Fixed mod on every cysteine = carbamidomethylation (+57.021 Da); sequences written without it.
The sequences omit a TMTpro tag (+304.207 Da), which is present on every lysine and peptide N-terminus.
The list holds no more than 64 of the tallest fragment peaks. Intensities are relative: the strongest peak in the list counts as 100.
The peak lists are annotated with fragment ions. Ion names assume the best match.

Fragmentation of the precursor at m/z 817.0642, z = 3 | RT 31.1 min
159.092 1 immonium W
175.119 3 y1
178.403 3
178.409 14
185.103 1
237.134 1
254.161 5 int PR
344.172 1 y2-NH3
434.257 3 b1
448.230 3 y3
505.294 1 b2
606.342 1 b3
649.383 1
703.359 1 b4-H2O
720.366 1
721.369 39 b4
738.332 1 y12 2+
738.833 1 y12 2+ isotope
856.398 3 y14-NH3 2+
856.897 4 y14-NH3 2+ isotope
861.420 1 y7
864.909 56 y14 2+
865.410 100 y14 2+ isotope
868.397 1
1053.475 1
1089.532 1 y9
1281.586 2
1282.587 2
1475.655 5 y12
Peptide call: EATDPRPCEVENAVESWR
Conf.: very strong, 99%
Modified residues: only the fixed ones
Molecular formula: C97[13C]7H162N28[15N]2O36S
Monoisotopic mass: 2448.1664 Da
Precursor error: +1.8 ppm
Share of listed intensity explained: 89%
Cleavages seen: 9 of 17
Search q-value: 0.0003
Protein: F-actin-capping protein subunit alpha-2 (CAPZA2, P47755)

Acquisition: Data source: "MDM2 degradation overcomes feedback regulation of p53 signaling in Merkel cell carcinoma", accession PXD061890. Species of origin: Homo sapiens. Peptides were produced with trypsin as the protease. Instrument: Orbitrap Fusion Lumos (fragmentation by HCD).